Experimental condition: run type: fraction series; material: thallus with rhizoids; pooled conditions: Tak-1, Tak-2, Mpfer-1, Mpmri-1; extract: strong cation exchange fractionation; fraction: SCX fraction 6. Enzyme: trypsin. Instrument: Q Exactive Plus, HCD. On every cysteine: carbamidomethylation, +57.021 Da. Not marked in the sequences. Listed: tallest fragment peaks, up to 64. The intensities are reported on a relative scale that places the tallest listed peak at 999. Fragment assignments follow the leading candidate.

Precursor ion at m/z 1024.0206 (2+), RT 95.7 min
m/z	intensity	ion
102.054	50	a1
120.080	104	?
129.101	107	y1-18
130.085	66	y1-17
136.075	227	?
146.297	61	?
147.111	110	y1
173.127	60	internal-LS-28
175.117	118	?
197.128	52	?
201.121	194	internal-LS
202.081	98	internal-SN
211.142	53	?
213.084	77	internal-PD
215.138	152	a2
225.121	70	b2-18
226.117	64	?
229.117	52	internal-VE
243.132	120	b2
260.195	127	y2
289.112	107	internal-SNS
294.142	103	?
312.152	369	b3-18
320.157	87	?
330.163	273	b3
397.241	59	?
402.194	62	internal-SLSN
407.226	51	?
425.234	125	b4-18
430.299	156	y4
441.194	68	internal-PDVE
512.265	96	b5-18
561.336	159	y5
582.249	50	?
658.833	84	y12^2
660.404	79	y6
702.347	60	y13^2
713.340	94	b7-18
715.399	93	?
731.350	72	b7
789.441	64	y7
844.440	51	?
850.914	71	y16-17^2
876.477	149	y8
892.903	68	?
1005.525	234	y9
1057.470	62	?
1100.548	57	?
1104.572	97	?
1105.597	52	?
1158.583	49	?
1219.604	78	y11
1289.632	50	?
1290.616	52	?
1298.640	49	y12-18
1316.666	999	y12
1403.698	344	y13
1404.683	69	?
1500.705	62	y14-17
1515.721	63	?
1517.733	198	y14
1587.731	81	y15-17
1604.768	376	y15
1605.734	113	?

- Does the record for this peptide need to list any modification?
  No, none to report.

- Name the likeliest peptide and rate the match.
  ELSLSNSPDVESEVMGLLK
Posterior probability: 99%
Other possibilities: n/a

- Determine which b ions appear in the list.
  b2, b3 and b7.

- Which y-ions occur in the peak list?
  y1, y2, y4, y5, y6, y7, y8, y9, y11, y12, y13, y14 and y15.

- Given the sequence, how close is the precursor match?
  Calc. m/z 1024.0168, error +3.7 ppm.

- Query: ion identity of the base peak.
  The ion y12 accounts for m/z 1316.666: the last 12 residues (PDVESEVMGLLK), charge 1+.